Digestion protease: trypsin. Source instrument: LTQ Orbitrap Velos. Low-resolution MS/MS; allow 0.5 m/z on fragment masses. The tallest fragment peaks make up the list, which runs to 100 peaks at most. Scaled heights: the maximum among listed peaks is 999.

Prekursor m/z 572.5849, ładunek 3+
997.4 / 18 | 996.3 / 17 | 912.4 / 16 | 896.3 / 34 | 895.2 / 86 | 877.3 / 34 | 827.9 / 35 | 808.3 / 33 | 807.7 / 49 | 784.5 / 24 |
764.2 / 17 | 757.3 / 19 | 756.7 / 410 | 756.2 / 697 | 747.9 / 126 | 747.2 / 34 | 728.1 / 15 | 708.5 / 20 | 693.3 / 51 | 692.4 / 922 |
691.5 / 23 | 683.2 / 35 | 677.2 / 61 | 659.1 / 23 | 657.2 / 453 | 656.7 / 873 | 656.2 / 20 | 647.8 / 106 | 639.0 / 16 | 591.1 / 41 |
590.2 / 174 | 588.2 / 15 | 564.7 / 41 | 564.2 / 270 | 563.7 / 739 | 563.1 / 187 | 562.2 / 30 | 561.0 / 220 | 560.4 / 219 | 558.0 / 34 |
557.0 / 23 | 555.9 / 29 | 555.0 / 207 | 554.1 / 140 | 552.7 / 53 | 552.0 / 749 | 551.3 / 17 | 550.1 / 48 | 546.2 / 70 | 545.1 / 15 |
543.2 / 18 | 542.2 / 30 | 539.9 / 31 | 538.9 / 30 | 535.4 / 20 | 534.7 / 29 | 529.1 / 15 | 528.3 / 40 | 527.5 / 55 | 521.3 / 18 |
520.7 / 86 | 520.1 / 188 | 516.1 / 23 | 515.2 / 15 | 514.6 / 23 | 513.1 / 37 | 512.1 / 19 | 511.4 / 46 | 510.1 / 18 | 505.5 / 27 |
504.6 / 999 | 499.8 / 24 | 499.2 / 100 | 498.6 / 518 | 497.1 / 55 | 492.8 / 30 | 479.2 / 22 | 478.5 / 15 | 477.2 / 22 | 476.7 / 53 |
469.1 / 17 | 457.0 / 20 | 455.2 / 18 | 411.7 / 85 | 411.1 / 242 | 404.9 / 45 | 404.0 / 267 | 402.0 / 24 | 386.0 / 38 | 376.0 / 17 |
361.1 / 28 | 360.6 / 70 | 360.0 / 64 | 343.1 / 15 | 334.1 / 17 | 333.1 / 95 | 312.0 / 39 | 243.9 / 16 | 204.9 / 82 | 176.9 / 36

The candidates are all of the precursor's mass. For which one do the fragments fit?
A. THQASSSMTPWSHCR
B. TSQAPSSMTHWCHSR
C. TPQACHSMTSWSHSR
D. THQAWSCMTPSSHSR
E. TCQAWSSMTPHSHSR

Pick E, TCQAWSSMTPHSHSR. b and y ions matched in the spectrum: 3 for A, 6 for B, 6 for C, 5 for D and 21 for E.

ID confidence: almost certain, 99%
Ions assigned: 204.9 b2, 333.1 b3, 404.0 b4, 404.9 b4 iso1, 411.1 y7++, 476.7 y8++, 498.6 b9++, 504.6 y13+++, 520.1 y9++, 563.7 y10++, 590.2 b5, 591.1 b5 iso1, 647.8 y11-H2O++, 656.7 y11++, 677.2 b6, 692.4 y12++, 756.2 y13++, 895.2 b8, 896.3 b8 iso1